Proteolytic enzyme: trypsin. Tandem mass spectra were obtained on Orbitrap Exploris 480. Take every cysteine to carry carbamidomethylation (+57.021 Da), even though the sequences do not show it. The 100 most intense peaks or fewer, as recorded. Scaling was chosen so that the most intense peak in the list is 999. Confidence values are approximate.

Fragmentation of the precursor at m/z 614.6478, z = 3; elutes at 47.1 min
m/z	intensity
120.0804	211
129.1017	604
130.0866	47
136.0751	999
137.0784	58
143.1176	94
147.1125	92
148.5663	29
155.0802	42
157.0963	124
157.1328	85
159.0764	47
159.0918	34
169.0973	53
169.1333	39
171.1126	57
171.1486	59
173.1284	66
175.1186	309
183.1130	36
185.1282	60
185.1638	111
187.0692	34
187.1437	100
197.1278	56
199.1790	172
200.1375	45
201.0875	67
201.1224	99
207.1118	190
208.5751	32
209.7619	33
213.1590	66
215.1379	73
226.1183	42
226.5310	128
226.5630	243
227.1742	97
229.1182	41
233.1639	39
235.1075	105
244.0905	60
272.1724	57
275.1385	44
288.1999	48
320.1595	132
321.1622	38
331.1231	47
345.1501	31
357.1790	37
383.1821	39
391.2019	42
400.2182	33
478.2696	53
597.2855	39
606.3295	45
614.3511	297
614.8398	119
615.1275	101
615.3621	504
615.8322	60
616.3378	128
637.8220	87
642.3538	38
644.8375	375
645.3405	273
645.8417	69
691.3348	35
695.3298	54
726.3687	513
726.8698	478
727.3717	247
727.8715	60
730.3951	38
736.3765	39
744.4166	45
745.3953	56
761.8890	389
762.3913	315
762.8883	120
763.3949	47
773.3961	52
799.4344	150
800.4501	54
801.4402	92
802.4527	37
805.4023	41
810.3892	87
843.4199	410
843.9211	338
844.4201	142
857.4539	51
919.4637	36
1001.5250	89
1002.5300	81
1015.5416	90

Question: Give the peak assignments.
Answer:
* 120.0804 = immonium F
* 129.1017 = a2
* 136.0751 = immonium Y
* 137.0784 = immonium Y 13C
* 157.0963 = b2
* 157.1328 = internal AI-CO
* 159.0764 = internal SA
* 175.1186 = y1
* 185.1282 = internal AI
* 207.1118 = internal YA-CO
* 235.1075 = internal YA
* 320.1595 = b3
* 321.1622 = b3 13C
* 391.2019 = b4
* 400.2182 = y7²⁺
* 478.2696 = y8²⁺
* 616.3378 = y10²⁺
* 644.8375 = y11²⁺
* 645.3405 = y11²⁺ 13C
* 645.8417 = y11²⁺ 13C2
* 726.3687 = y12²⁺
* 726.8698 = y12²⁺ 13C
* 727.3717 = y12²⁺ 13C2
* 727.8715 = y12²⁺ 13C3
* 761.8890 = y13²⁺
* 762.3913 = y13²⁺ 13C
* 762.8883 = y13²⁺ 13C2
* 763.3949 = y13²⁺ 13C3
* 799.4344 = y7
* 843.4199 = y14²⁺
* 843.9211 = y14²⁺ 13C
* 844.4201 = y14²⁺ 13C2

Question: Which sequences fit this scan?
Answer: GVYAYGFERPSAIQQR - 99%

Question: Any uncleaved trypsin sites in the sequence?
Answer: No, none.

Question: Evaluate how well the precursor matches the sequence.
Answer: The m/z calculates to 614.6480, so the error is -0.2 ppm.

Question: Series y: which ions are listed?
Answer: y1, y7, y8, y10, y11, y12, y13 and y14.